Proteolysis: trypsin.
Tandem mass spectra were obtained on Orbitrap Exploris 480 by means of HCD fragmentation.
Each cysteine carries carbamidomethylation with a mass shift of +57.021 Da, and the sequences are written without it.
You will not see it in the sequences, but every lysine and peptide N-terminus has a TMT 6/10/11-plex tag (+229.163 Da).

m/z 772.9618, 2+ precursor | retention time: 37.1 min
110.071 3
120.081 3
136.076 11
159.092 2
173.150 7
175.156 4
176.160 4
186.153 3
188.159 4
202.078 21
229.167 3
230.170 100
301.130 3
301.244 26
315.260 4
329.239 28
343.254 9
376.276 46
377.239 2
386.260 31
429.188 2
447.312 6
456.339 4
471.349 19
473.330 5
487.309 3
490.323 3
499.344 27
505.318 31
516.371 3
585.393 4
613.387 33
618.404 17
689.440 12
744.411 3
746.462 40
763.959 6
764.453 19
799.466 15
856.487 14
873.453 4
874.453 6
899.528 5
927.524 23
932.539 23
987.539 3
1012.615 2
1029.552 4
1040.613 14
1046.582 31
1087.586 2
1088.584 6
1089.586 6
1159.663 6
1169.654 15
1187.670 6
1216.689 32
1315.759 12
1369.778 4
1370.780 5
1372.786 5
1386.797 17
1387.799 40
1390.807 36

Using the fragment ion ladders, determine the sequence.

Precursor at m/z 772.9618 and 2+, hence neutral mass 1543.909 Da.

y ions: C-terminus first, starting mass water plus a proton (19.018):
y1 376.276: +357.258 = K(+229.16)
y2 505.318: +129.042 = E
y3 618.404: +113.086 = L/I
y4 689.440: +71.036 = A
y5 746.462: +57.022 = G
y6 932.539: +186.077 = W
y7 1046.582: +114.043 = N
y8 1159.663: +113.081 = L/I
y9 1216.689: +57.026 = G
Mass difference, last y ion to MH+: 328.23 = V with the terminal +229.16

The b ladder begins at 1.007 (a proton) and is read from the N-terminus:
b1 329.239: +328.232 = V with the terminal +229.16
b2 386.260: +57.021 = G
b3 499.344: +113.084 = L/I
b4 613.387: +114.043 = N
b5 799.466: +186.079 = W
b6 856.487: +57.021 = G
b7 927.524: +71.037 = A
b8 1040.613: +113.089 = L/I
b9 1169.654: +129.041 = E
Beyond the last b ion, up to the whole peptide (MH+, less water): 357.25 = K(+229.16)

VGINWGAIEK, calculated mass 1543.913 Da, is the peptide that was matched. Telling L from I takes more than these masses.

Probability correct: 99%
Ions assigned: y1+ at 376.276, y2+ at 505.318, y3+ at 618.404, y4+ at 689.440, y5+ at 746.462, y6+ at 932.539, y7+ at 1046.582, y8+ at 1159.663, y9+ at 1216.689, b1+ at 329.239, b2+ at 386.260, b3+ at 499.344, b4+ at 613.387, b5+ at 799.466, b6+ at 856.487, b7+ at 927.524, b8+ at 1040.613, b9+ at 1169.654, y2-H2O+ at 487.309, y7-NH3+ at 1029.552, a1+ at 301.244, a3+ at 471.349, a4+ at 585.393, a7+ at 899.528, a8+ at 1012.615, prec-H2O++ at 763.959, prec-NH3++ at 764.453, internal-NW at 301.130, internal-NWGA at 429.188, Imm-W at 159.092, intact tag at 230.170